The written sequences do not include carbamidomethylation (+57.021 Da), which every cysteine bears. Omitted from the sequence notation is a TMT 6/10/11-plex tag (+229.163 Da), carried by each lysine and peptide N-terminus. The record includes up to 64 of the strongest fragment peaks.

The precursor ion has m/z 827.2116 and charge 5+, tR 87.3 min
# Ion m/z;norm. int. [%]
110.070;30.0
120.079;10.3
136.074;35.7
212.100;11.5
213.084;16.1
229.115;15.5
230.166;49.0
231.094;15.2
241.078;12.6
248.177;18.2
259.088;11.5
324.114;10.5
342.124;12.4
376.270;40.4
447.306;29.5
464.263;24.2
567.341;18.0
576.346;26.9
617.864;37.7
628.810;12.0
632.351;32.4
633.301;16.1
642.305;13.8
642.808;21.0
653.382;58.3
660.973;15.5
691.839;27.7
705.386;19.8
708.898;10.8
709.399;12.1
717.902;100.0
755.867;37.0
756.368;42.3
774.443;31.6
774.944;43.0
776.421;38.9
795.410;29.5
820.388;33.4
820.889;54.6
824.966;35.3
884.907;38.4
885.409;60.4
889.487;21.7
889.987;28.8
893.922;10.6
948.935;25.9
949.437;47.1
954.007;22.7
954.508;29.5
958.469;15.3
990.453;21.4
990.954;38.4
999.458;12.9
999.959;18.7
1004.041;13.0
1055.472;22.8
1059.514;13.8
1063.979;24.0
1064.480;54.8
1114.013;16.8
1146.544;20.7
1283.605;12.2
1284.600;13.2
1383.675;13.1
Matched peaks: 376.270 is y1; 447.306 is y2; 576.346 is y3; 705.386 is y4; 776.421 is y5; 567.341 is y6²⁺; 617.864 is y7²⁺; 653.382 is y8²⁺; 717.902 is y9²⁺; 774.443 is y10²⁺; 824.966 is y11²⁺; 889.487 is y12²⁺; 954.007 is y13²⁺; 464.263 is b2; 632.351 is b4; 795.410 is b5; 958.469 is b6; 1059.514 is b7; 1146.544 is b8; 1283.605 is b9; 642.305 is b9²⁺; 691.839 is b10²⁺; 755.867 is b11²⁺; 820.388 is b12²⁺; 884.907 is b13²⁺; 948.935 is b14²⁺; 999.458 is b15²⁺; 1063.979 is b16²⁺; 708.898 is y9-H2O²⁺; 633.301 is b9-H2O²⁺; 990.453 is b15-H2O²⁺; 990.954 is b15-NH3²⁺; 1055.472 is b16-NH3²⁺; 213.084 is internal TE-H2O; 229.115 is internal EV; 231.094 is internal TE; 241.078 is internal EE-H2O; 259.088 is internal EE; 110.070 is imm H; 120.079 is imm F; 136.074 is imm Y; 230.166 is whole tag; 642.808 is b9²⁺ iso1; 709.399 is y9-H2O²⁺ iso1; 756.368 is b11²⁺ iso1; 774.944 is y10²⁺ iso1; 820.889 is b12²⁺ iso1; 885.409 is b13²⁺ iso1; 889.987 is y12²⁺ iso1; 949.437 is b14²⁺ iso1; 954.508 is y13²⁺ iso1; 999.959 is b15²⁺ iso1; 1064.480 is b16²⁺ iso1; 1284.600 is b9 iso1
Ranking:
1) SFPAYYTSHVQEEQTEVEETIEATKAEEAK, 99%
Chemical formula: C174[13C]12H286N39[15N]3O63
Mass error: -13.6 ppm
Share of listed intensity explained: 92%
Cleavages seen: 27 of 29
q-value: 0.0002
Taxon: Mus musculus
Order taken from the database: S1-F2, P3-A4

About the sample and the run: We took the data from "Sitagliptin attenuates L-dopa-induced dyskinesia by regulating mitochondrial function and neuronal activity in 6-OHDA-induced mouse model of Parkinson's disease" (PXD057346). The biological source of the sample is Mus musculus. The study tests whether sitagliptin, an antidiabetic drug, reduces L-dopa-induced dyskinesia in a mouse model of Parkinson's disease made by unilateral 6-OHDA lesion. Lesioned mice received L-dopa with vehicle or with sitagliptin for 11 days, and striatal proteomes were compared by TMT 11-plex labelling with high-pH fractionation. The sample: run type: fraction series; material: striatum; mixed conditions: vehicle + L-dopa and sitagliptin + L-dopa; fraction: fraction 07. Proteins were cut into peptides with trypsin. Tandem mass spectra were obtained on Orbitrap Exploris 240 by means of HCD fragmentation.